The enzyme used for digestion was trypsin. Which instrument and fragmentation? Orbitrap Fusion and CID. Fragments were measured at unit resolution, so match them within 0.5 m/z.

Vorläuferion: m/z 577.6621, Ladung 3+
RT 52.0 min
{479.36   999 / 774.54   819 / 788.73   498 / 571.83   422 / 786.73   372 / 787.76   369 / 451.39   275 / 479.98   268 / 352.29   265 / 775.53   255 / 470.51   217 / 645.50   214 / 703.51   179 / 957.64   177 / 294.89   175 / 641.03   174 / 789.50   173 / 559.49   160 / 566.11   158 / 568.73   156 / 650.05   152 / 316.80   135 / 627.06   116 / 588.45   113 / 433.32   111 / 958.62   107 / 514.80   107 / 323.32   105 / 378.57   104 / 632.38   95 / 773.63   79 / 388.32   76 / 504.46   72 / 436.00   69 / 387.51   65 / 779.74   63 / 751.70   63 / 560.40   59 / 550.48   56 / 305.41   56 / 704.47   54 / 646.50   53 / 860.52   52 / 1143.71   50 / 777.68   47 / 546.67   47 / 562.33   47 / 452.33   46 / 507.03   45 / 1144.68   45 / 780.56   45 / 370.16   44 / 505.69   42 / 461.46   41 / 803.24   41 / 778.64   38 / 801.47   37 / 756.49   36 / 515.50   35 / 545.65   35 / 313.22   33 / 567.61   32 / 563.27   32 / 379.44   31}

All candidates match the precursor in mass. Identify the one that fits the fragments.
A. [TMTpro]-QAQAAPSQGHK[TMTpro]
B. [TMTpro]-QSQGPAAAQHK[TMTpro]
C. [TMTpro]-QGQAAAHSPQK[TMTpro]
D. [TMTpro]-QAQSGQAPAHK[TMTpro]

Candidate A: [TMTpro]-QAQAAPSQGHK[TMTpro]. Matched ions (b and y): 20 for A, 8 for B, 4 for C and 13 for D.

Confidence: 0.99
Fragment matches: y1 = 451.39, y2 = 588.45, y2(2+) = 294.89, y3 = 645.50, y3(2+) = 323.32, y4 = 773.63, y5 = 860.52, y6 = 957.64, y6(2+) = 479.36, y7(2+) = 514.80, y8(2+) = 550.48, y10(2+) = 650.05, b1 = 433.32, b2 = 504.46, b3(2+) = 316.80, b4 = 703.51, b4(2+) = 352.29, b5 = 774.54, b7(2+) = 479.98, b9 = 1143.71, y6-H2O(2+) = 470.51, b10(2+) or y10-H2O(2+) = 641.03, precursor-H2O(3+) = 571.83, y1 M+1 = 452.33, y3 M+1 = 646.50, b4 M+1 = 704.47, b5 M+1 = 775.53, b9 M+1 = 1144.68